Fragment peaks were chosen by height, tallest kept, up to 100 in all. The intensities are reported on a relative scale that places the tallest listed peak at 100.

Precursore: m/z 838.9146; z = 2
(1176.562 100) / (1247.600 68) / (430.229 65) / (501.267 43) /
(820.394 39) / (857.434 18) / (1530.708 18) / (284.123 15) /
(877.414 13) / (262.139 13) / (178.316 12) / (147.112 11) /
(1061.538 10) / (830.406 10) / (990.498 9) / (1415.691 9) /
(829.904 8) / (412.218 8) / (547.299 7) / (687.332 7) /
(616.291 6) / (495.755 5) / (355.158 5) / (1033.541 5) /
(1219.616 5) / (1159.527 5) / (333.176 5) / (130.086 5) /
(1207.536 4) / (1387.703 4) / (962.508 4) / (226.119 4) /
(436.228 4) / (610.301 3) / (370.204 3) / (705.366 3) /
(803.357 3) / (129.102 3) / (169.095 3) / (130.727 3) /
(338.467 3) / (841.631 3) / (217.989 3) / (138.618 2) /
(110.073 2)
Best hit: RQYVSADGLADAPADK, confident, 99%
Modified residues: none; Error: -1.1 ppm; Precursor neutral mass: 1675.815 Da
Explained peaks:
mz,ion
129.102,y(1)-H2O
130.086,y(1)-NH3
147.112,y(1)
169.095,internal AP
262.139,y(2)
284.123,internal DAP
333.176,y(3)
355.158,internal ADAP
412.218,y(4)-H2O
430.229,y(4)
495.755,b(9)²⁺
501.267,y(5)
547.299,b(4)
616.291,y(6)
687.332,y(7)
705.366,b(6)
820.394,b(7)
829.904,precursor-H2O²⁺
830.406,precursor-NH3²⁺
857.434,y(9)
877.414,b(8)
962.508,a(9)
990.498,b(9)
1033.541,a(10)
1061.538,b(10)
1159.527,b(11)-NH3
1176.562,b(11)
1247.600,b(12)
1415.691,b(14)
1530.708,b(15)

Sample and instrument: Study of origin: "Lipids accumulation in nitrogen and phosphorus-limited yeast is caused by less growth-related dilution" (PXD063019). The study's record names Yarrowia lipolytica and Rhodotorula toruloides. Conditions of this sample: strain: IFO0880; material: cells; method: label-free data-dependent acquisition, Orbitrap Fusion Lumos. Enzymatic digestion was performed using trypsin. Spectra were acquired by HCD fragmentation.